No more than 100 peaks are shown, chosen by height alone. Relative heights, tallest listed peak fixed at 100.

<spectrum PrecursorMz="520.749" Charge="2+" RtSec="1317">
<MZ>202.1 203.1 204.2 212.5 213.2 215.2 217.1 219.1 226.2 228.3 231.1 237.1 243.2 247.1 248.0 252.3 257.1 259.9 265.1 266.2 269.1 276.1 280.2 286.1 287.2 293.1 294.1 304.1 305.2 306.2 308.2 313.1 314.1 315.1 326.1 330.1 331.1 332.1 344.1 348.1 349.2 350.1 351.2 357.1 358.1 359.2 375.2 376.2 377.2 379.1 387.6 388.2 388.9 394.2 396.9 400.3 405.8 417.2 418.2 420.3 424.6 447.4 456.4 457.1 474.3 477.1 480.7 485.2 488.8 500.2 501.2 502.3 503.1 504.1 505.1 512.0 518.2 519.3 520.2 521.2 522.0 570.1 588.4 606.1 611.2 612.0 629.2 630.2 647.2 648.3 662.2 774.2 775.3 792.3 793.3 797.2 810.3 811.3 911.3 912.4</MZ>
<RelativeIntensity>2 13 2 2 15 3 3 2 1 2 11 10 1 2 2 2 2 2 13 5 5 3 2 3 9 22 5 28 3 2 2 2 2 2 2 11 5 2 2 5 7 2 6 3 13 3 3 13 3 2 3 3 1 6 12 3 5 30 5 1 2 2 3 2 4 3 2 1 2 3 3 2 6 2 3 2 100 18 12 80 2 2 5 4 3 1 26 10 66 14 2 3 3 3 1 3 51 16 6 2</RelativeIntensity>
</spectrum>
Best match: ETYETIER
Chance of being right: 0.99
Modifications: none; Formula: C44H69N11O18; Theoretical neutral mass: 1039.4822 Da; Intensity explained: 55%; Cleavages seen: 5 of 7; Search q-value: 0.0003; Protein's organism: Bacillus subtilis
Explained peaks: 203.1 (a2), 213.2 (b2-H2O), 231.1 (b2), 286.1 (y2-H2O), 287.2 (y2-NH3), 304.1 (y2), 376.2 (b3-H2O), 377.2 (b3-H2O 13C), 394.2 (b3), 417.2 (y3), 418.2 (y3 13C), 505.1 (b4-H2O), 518.2 (y4), 519.3 (y4 13C), 606.1 (b5-H2O), 629.2 (y5-H2O), 630.2 (y5-H2O 13C), 647.2 (y5), 648.3 (y5 13C), 792.3 (y6-H2O), 810.3 (y6), 811.3 (y6 13C)

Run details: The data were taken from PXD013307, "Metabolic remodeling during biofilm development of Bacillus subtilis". The biological material was derived from Bacillus subtilis subsp. subtilis NCIB 3610 = ATCC 6051 = DSM 10. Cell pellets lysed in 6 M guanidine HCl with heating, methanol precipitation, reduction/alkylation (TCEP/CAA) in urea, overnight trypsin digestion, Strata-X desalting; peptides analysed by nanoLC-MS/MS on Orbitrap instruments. The sample: strain: NCIB 3610; material: pellicle biofilm cells; time: 28 h. The digestion used trypsin. Fragmentation used: HCD. The fragment scans are low resolution (about ±0.5 m/z).